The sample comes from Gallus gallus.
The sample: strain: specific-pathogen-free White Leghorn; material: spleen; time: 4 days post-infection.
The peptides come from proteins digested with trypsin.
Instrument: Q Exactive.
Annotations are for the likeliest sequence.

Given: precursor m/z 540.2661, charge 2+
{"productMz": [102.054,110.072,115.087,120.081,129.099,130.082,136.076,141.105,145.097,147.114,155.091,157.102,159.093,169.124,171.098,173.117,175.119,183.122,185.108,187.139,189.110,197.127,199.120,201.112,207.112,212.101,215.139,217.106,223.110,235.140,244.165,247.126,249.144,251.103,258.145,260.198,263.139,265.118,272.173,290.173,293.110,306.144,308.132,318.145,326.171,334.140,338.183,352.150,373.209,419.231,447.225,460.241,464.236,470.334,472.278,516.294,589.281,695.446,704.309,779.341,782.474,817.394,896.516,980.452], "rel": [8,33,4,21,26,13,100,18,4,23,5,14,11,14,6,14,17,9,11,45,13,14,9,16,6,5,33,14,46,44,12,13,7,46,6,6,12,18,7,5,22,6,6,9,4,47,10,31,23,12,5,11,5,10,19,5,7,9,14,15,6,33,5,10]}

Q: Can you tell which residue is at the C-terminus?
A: Lysine (K)

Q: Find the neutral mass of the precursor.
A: 1078.518 Da, from (m/z − 1.00728) × 2.

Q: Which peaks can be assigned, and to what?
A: 102.054 = Imm-E, 136.076 = Imm-Y, 147.114 = y(1), 258.145 = y(2)-H2O, 263.139 = b(2), 373.209 = y(3), 460.241 = y(4), 589.281 = y(5), 704.309 = y(6), 817.394 = y(7), 980.452 = y(8)

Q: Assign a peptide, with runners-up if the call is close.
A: VYLDESPEK - confident, 99%